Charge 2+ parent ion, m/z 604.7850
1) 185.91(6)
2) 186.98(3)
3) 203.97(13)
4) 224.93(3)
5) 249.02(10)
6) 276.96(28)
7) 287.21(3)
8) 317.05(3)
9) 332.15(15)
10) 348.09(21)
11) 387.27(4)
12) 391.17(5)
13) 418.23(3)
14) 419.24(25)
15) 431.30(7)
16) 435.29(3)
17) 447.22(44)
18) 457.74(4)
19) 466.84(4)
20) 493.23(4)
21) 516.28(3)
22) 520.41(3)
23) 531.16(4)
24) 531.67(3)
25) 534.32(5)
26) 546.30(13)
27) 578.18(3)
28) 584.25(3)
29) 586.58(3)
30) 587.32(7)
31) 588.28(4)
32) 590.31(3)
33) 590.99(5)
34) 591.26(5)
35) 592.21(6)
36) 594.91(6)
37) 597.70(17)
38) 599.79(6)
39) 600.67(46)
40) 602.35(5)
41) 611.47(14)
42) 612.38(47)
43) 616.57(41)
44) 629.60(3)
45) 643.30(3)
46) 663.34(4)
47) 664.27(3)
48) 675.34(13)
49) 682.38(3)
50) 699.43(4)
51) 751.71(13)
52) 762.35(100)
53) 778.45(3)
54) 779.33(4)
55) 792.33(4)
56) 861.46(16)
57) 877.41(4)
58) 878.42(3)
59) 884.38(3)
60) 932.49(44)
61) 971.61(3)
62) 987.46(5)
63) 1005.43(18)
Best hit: FEAVSEDVQGK
Probability correct: 99%
Elemental formula: C52H81N13O20 | Monoisotopic mass: 1207.5721 Da | Matched intensity: 55% | Cleavages seen: 8 of 10 | Protein match: Cobyrinic acid ac-diamide synthase (dsmv_1348, S7U1Z0) | Position in protein: 80-90 | Protein's organism: Desulfococcus multivorans
Peak labels: 762.35 (y7); 447.22 (b4); 932.49 (y9); 276.96 (b2); 419.24 (a4); 348.09 (b3); 1005.43 (b9); 861.46 (y8); 332.15 (y3); 203.97 (y2); 675.34 (y6); 546.30 (y5); 249.02 (a2); 431.30 (y4); 987.46 (b9-H2O); 534.32 (b5); 877.41 (b8); 663.34 (b6); 778.45 (b7); 878.42 (b8 13C); 516.28 (b5-H2O)

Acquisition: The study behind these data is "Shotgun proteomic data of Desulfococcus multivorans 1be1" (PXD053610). Sample: Desulfococcus multivorans DSM 2059. Sample details: strain: 1be1 (DSM 2059); material: cells; extract: whole-cell lysate, tryptic digest (soluble proteins, shotgun). The proteins were cleaved with trypsin. The spectra were recorded on Bruker Daltonics amaZon series. Fragment masses are of low resolution, good to about 0.5 m/z.